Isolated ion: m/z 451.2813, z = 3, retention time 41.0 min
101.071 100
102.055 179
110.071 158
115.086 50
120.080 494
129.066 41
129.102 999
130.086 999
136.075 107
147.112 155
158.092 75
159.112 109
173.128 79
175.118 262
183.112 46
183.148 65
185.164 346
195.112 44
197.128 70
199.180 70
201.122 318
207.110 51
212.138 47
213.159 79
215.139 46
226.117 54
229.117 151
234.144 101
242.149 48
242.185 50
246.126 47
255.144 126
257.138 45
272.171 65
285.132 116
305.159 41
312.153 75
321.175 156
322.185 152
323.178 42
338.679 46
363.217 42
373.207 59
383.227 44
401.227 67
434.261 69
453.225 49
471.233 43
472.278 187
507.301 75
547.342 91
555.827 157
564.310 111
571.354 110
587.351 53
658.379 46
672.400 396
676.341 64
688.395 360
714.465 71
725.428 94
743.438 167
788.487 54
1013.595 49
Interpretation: IKPPQLQLLSSK
Confidence: 99%
Other possibilities: -
Calculated monoisotopic mass: 1350.8235 Da | Precursor error: -1.0 ppm | Bonds covered: 8 of 11 | Source protein: Translation initiation factor IF2/IF5 domain-containing protein (PTTT1_LOCUS12413, A0A8J9S1U7) | Species: Phaeodactylum tricornutum | Measured neutral mass: 1350.822 Da
Peak labels: 147.112 y1 +K; 234.144 y2 +S; 321.175 y3 +S; 434.261 y4 +L; 547.342 y5 +L; 788.487 y7 +LQ; 1013.595 y9 +PQ; 507.301 y9++; 555.827 y10++ +P; 242.185 b2 +IK; 129.102 y1-H2O; 130.086 y1-NH3; 658.379 y6-NH3; 564.310 int. PPQLQ; 101.071 immonium Q

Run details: Organism of origin: Phaeodactylum tricornutum. Sample conditions: material: cells. Digestion of the proteins employed trypsin. The mass spectrometer was Q Exactive Plus.